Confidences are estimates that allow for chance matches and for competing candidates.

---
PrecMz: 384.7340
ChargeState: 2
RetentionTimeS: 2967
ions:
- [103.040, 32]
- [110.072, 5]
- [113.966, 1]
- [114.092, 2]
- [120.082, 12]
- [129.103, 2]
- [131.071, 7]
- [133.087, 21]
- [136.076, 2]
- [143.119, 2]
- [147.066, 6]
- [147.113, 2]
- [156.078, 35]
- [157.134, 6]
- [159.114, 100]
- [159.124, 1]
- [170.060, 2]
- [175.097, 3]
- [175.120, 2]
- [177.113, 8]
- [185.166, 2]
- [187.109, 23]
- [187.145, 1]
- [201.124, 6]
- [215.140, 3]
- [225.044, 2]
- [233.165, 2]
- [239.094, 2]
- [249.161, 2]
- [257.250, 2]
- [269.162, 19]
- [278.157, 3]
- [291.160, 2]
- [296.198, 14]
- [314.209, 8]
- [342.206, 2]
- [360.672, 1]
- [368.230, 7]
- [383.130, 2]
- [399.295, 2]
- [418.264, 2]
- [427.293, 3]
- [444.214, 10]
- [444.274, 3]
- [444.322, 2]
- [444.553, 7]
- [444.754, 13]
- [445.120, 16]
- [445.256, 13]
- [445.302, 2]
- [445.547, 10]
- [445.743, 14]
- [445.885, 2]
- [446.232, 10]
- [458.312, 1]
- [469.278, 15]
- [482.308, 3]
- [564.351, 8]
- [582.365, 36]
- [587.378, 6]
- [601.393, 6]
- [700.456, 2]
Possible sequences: {"VSLQPPK": "moderate, 65%", "none of these": "very weak, 35%"}
Measured neutral mass: 767.453 Da
Peaks accounted for:
147.113: y1
469.278: y4
582.365: y5
187.109: b2
129.103: y1-H2O
159.114: a2

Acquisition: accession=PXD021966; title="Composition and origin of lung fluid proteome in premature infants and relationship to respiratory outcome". Biological source: Homo sapiens. Conditions of this sample: material: tracheal aspirate; clinical group: intubated premature infant with lung injury. Digestion enzyme: trypsin. Instrument: Q Exactive (fragmentation by HCD).